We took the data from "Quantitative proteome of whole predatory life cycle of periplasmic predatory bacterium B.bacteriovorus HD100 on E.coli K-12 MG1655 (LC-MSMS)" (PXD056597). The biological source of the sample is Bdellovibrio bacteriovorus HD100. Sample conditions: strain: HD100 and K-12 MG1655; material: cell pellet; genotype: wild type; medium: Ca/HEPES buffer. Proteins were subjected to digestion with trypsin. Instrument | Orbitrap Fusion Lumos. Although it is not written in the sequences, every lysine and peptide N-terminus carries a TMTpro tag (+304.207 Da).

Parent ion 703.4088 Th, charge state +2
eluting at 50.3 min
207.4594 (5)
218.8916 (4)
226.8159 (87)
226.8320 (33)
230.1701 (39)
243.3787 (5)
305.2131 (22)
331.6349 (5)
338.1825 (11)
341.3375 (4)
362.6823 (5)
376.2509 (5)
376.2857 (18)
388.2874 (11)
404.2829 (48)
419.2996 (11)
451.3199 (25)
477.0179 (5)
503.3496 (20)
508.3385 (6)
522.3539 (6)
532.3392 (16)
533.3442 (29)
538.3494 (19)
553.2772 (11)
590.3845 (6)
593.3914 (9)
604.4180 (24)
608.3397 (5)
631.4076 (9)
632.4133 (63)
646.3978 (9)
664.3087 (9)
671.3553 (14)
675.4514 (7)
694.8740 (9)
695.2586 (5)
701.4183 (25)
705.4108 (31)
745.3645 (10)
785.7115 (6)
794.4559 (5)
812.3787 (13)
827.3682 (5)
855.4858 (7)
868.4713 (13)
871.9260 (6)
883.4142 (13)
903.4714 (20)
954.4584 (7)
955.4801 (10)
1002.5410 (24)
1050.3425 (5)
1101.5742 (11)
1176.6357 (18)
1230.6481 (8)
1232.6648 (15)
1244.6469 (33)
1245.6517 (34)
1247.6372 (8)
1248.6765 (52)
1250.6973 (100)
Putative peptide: VVSDYSK
Est. probability: 0.90
PTMs: only the fixed ones; Elemental formula: C51[13C]14H106N10[15N]4O19; Theoretical neutral mass: 1404.8110 Da; Error: -5.6 ppm; Explained intensity: 25%; Cleavages seen: 6 of 6; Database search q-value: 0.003; Species: Bdellovibrio bacteriovorus; Precursor neutral mass: 1404.803 Da
What each peak is: tag ion (305.2131), a1+ (376.2857), b1+ (404.2829), y1+ (451.3199), b2+ (503.3496), y2+ (538.3494), b3+ (590.3845), y3+ (701.4183), b4+ (705.4108), b5+ (868.4713), y5+ (903.4714), y6+ (1002.5410)